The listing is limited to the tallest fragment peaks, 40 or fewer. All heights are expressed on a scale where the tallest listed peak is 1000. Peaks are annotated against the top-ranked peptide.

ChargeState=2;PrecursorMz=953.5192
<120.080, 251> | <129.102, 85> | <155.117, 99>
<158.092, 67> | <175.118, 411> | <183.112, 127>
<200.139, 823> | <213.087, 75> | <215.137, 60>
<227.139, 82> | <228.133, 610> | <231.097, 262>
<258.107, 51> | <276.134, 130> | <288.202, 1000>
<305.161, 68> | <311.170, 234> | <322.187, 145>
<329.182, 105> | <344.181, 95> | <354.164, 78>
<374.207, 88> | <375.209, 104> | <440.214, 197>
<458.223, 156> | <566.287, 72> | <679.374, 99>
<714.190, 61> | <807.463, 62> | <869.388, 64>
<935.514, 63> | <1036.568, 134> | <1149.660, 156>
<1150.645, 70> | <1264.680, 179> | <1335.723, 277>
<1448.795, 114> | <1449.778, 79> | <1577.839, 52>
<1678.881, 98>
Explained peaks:
ion	m/z
y1-NH3	158.092
y1	175.118
a2	200.139
internal TE-H2O	213.087
internal IT	215.137
b2	228.133
internal TE	231.097
y2	288.202
b3-H2O	311.170
b3	329.182
internal ITE	344.181
b4-H2O	440.214
b4	458.223
y4	566.287
y5	679.374
y6	807.463
y7	935.514
y8	1036.568
y9	1149.660
y10	1264.680
y11	1335.723
y12	1448.795
y13	1577.839
y14	1678.881
ID: NITEIADLTQKIYDLR, 99%
Modifications: none | Theoretical neutral mass: 1905.0207 Da | Mass error: +1.6 ppm | Bond coverage: 13 of 15 | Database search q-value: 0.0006 | Measured neutral mass: 1905.024 Da | Order not shown by the fragments: N1-I2, Y13-D14

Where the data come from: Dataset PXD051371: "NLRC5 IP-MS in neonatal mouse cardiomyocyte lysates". The sample was obtained from Mus musculus. The protein sample was treated with trypsin for digestion. Tandem mass spectra were obtained on Q Exactive HF by means of HCD fragmentation.